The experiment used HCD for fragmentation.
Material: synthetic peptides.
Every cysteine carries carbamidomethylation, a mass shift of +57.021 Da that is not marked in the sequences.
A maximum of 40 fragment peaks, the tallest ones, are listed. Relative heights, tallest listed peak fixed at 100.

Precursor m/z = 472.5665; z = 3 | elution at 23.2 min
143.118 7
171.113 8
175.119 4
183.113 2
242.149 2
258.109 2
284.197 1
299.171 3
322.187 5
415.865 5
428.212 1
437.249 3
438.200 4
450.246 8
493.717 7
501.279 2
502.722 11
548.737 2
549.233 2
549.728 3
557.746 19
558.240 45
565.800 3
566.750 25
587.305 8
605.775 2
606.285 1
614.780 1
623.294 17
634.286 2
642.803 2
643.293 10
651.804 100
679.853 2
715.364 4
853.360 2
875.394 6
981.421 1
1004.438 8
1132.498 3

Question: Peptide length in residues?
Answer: Length: 11 residues.

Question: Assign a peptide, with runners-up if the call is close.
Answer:
1) IGIQECQHQFR [0.99]

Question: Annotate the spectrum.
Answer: y(1) at 175.119, y(2) at 322.187, y(3) at 450.246, y(4) at 587.305, y(5) at 715.364, y(6) at 875.394, y(6)^2+ at 438.200, y(7) at 1004.438, y(7)^2+ at 502.722, y(8) at 1132.498, y(8)^2+ at 566.750, y(9)^2+ at 623.294, y(9)^3+ at 415.865, y(10)^2+ at 651.804, b(2) at 171.113, b(3) at 284.197, y(7)-H2O^2+ at 493.717, y(8)-H2O^2+ at 557.746, y(8)-NH3^2+ at 558.240, y(9)-NH3^2+ at 614.780, y(10)-H2O^2+ at 642.803, y(10)-NH3^2+ at 643.293, a(2) at 143.118, int(IQ) at 242.149, int(QE) at 258.109, int(GIQ) at 299.171, int(GIQE) at 428.212